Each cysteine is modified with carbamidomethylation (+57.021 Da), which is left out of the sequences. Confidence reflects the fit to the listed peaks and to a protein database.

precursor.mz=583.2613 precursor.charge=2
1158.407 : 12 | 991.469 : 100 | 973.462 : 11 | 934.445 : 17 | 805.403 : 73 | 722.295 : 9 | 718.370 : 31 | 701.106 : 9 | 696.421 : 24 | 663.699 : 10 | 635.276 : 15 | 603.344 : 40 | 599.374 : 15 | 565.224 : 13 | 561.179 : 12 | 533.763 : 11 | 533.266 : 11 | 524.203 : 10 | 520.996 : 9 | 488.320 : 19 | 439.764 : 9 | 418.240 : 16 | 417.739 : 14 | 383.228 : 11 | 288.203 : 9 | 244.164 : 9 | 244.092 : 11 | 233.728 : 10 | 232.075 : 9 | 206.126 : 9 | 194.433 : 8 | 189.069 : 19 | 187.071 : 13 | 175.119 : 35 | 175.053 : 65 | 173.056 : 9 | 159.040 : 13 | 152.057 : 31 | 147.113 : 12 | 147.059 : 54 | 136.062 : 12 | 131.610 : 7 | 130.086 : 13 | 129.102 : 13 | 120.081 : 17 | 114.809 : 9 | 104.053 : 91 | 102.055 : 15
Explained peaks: y1 +R (175.119) | y2 +L (288.203) | y4 +SI (488.320) | y5 +D (603.344) | y6 +D (718.370) | y7 +S (805.403) | y8 +E (934.445) | y9 +G (991.469) | b1 +[+43.0058]-M (175.053) | b2 +G (232.075) | y9-H2O (973.462) | a1 (147.059) | internal GE (187.071) | immonium E (102.055) | immonium M (104.053)
Rank 1: [+43.0058]-MGESDDSILR - secure, 99%
Mods: carbamylation on the N-terminus
Error: -0.0 ppm
Backbone bonds with an ion: 8 of 9
Taxon: Homo sapiens
Measured neutral mass: 1164.508 Da
Residues whose order the peaks leave open: S7-I8

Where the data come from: The material is from Homo sapiens. Recorded for this sample: method: Q Exactive. Protein cleavage by trypsin. The fragments were produced by HCD.